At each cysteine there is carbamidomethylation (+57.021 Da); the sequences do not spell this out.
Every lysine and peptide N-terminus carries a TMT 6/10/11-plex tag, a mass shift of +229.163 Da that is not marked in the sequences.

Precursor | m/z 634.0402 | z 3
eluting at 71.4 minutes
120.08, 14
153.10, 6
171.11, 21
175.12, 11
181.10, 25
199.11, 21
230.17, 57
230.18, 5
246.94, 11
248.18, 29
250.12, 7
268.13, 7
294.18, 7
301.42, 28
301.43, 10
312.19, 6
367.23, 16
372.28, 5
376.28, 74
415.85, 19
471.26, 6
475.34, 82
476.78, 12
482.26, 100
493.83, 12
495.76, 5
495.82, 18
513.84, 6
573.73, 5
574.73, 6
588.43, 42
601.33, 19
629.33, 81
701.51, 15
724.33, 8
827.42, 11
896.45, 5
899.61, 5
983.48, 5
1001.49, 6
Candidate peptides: {"HDFPTSSPTLLVK": "very high, 99%"}
PTMs: only the fixed ones | Molecular formula: C82[13C]8H144N18[15N]2O24 | Theoretical neutral mass: 1899.0871 Da | Matched intensity: 75% | Precursor neutral mass: 1899.099 Da
Fragment assignments: F immonium (120.08); internal PT-CO (171.11); internal PT-H2O (181.10); internal PT (199.11); tag ion (230.17); internal PTL-H2O (294.18); internal PTL (312.19); b1+ (367.23); y1+ (376.28); y2+ (475.34); b2+ (482.26); y7++ (493.83); y3+ (588.43); a3+ (601.33); b3+ (629.33); y4+ (701.51); b5+ (827.42); b6-H2O+ (896.45); y6+ (899.61); b7-H2O+ (983.48); b7+ (1001.49)

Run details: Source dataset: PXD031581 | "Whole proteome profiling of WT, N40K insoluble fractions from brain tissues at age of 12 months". Sample species: Mus musculus. Sample details: run type: fraction series; material: hippocampus; time: 12 months of age; extract: RIPA-insoluble fraction (8 M urea, 2% SDS); tmt mix: wild type and N40K transgenic; fraction: 15. Protease for the digest: trypsin. Precursors were fragmented using HCD; instrument: Q Exactive HF.